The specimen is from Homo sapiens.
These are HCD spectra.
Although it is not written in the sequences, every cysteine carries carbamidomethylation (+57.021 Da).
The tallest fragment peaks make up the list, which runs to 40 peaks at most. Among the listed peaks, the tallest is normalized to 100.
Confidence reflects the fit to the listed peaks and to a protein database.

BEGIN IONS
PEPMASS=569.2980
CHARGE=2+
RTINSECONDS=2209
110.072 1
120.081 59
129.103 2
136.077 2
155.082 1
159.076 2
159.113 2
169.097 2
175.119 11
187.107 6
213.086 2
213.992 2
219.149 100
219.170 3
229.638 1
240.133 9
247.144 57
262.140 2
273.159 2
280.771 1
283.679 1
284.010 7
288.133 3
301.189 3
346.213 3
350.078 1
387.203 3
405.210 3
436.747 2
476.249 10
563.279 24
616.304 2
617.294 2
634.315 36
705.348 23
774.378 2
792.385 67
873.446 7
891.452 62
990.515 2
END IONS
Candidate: FVVSAASATER, 99%
PTMs: none | Chemical formula: C49H80N14O17 | Calculated monoisotopic mass: 1136.5826 Da | Source protein: Pleckstrin homology domain-containing family F member 1 (PLEKHF1, Q96S99) | Organism: Homo sapiens | Observed mass: 1136.581 Da | Stretches of unproven order: T9-E10
Labelled peaks:
ion	m/z
F immonium	120.081
internal-SA	159.076
internal-VS-CO	159.113
internal-VS-H2O	169.097
y1	175.119
internal-VS	187.107
a2	219.149
b2	247.144
b3	346.213
y3-H2O	387.203
y3	405.210
y4	476.249
y5	563.279
y6-H2O	616.304
y6-NH3	617.294
y6	634.315
y7	705.348
y8-H2O	774.378
y8	792.385
y9-H2O	873.446
y9	891.452
y10	990.515